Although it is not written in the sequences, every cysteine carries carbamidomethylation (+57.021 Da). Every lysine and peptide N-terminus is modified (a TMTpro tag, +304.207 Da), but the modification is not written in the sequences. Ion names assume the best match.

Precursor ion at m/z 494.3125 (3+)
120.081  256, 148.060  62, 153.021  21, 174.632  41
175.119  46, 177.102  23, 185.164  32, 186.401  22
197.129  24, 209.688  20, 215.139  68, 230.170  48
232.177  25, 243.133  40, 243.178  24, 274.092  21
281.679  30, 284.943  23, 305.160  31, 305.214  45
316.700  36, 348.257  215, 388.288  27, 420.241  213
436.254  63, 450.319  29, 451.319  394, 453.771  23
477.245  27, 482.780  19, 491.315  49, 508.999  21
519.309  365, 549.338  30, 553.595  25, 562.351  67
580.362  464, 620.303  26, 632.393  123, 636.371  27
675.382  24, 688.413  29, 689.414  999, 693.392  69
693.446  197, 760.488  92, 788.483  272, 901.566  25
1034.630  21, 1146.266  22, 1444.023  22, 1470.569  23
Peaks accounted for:
b4: 689.414
y2: 580.362
y1: 451.319
b2: 519.309
b5: 788.483
b1: 420.241
y3: 693.446
b3: 632.393
a5: 760.488
internal LE-CO: 215.139
y2-H2O: 562.351
a2: 491.315
cleaved tag: 305.214
internal LE: 243.133
y2-H2O²⁺: 281.679
b6: 901.566
Sequence: DVIGVLEK (confidence 0.99)
Mods: only the fixed ones
Intensity explained: 70%
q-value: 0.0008
Protein match: Protein-tyrosine kinase 2-beta (Ptk2b, P70600)
Residues: 633-640
Neutral mass: 1479.916 Da
Stretches of unproven order: none

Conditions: Species: Rattus norvegicus. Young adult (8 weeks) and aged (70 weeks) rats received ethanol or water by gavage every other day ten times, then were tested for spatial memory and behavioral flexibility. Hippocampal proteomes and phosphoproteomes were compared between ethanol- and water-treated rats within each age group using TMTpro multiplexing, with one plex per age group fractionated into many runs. Digestion protease: trypsin. Spectra were acquired on Q Exactive HF.